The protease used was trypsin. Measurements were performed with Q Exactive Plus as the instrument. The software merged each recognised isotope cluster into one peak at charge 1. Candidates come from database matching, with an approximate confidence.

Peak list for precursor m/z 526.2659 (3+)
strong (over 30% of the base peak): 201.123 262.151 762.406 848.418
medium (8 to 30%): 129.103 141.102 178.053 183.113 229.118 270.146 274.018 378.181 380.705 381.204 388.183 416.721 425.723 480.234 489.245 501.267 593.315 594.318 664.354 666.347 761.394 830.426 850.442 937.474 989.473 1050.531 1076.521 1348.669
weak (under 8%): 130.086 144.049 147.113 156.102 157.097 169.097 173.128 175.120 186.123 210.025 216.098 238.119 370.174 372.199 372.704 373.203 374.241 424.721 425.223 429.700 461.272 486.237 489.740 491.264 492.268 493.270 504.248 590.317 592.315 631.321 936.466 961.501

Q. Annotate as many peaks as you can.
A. 147.11 = y1, 374.24 = y3, 461.27 = y4, 590.32 = y5, 848.42 = y8, 961.50 = y9, 1076.52 = y10, 631.32 = y12^2, 1348.67 = y13, 229.12 = b2, 501.27 = b5, 129.10 = y1-H2O, 130.09 = y1-NH3, 201.12 = a2, 388.18 = internal-SGKD

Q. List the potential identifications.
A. DISGKDISGNESNLK
Assignment confidence: 99%

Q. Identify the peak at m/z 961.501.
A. That peak, m/z 961.501, is y9: the last 9 residues (ISGNESNLK), charge 1+.